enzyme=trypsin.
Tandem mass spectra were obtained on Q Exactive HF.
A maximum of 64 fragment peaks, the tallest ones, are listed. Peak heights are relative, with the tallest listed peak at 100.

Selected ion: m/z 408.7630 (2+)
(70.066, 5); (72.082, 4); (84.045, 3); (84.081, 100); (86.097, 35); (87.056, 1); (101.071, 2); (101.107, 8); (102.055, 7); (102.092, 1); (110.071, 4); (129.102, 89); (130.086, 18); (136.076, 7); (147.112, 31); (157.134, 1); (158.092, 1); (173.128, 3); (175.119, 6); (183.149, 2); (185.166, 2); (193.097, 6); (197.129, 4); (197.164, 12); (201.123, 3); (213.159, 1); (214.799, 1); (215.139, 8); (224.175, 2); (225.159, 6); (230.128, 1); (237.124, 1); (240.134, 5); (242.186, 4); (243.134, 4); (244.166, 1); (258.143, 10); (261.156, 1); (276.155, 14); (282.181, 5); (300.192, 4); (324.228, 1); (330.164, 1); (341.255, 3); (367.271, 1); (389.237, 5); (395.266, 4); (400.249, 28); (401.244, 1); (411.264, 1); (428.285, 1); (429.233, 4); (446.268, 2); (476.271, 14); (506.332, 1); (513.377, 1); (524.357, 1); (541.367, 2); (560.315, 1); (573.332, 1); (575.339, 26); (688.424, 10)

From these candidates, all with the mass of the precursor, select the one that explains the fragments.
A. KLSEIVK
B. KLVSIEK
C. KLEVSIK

The answer is B.

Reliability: 99%
Assignments: 72.08 = imm. V, 84.05 = imm. E-H2O, 84.08 = imm. K-NH3, 86.10 = imm. L/I, 101.11 = a(1), 102.06 = imm. E, 129.10 = y(1)-H2O, 130.09 = y(1)-NH3, 147.11 = y(1), 173.13 = int(SI-CO), 185.17 = int(LV-CO), 201.12 = int(SI), 213.16 = int(LV), 215.14 = int(IE-CO), 224.18 = b(2)-H2O, 225.16 = b(2)-NH3, 230.13 = y(4)-NH3(2+), 242.19 = b(2), 243.13 = int(IE), 258.14 = y(2)-H2O, 276.16 = y(2), 282.18 = int(LVS-H2O), 300.19 = int(LVS), 324.23 = b(3)-NH3, 330.16 = int(SIE), 341.26 = b(3), 389.24 = y(3), 400.25 = parent-NH3(2+), 411.26 = b(4)-NH3, 428.29 = b(4), 429.23 = int(VSIE), 476.27 = y(4), 513.38 = a(5), 541.37 = b(5), 575.34 = y(5), 688.42 = y(6)